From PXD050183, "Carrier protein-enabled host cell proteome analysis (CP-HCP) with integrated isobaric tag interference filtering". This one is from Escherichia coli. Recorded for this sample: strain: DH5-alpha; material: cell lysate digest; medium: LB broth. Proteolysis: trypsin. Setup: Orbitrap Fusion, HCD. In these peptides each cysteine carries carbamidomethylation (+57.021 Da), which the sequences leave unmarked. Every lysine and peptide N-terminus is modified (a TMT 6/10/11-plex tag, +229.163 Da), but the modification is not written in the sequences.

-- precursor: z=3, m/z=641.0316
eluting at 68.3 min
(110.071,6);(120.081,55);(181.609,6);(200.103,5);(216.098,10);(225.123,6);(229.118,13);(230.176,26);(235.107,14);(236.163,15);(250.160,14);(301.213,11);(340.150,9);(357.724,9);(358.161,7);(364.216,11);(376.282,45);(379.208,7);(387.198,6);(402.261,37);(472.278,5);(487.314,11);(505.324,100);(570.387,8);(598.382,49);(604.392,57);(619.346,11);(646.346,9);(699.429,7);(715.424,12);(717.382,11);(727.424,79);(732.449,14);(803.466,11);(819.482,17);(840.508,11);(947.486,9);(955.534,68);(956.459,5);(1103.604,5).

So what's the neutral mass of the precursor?
1920.073 Da = 3 × (m/z − 1.00728).

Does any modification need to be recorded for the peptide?
Nope.

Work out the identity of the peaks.
120.08 [imm(F)]; 301.21 [b1]; 357.72 [y4-H2O^2+]; 376.28 [y1]; 402.26 [b2]; 487.31 [y2-H2O]; 505.32 [y2]; 570.39 [a4]; 598.38 [b4]; 604.39 [y3]; 699.43 [a5]; 715.42 [y4-NH3]; 727.42 [b5]; 732.45 [y4]; 819.48 [y5]; 840.51 [b6]; 955.53 [b7]

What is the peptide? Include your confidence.
ATPVELDFSQVEK, 99%

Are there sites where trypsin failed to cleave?
No missed sites.

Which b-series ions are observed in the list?
b1, b2, b4, b5, b6 and b7.

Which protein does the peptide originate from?
Transcription termination/antitermination protein NusG (nusG, P0AFG1), residues 168 to 180.

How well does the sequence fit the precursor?
The m/z should be 641.0276 in theory, so the error is +6.2 ppm.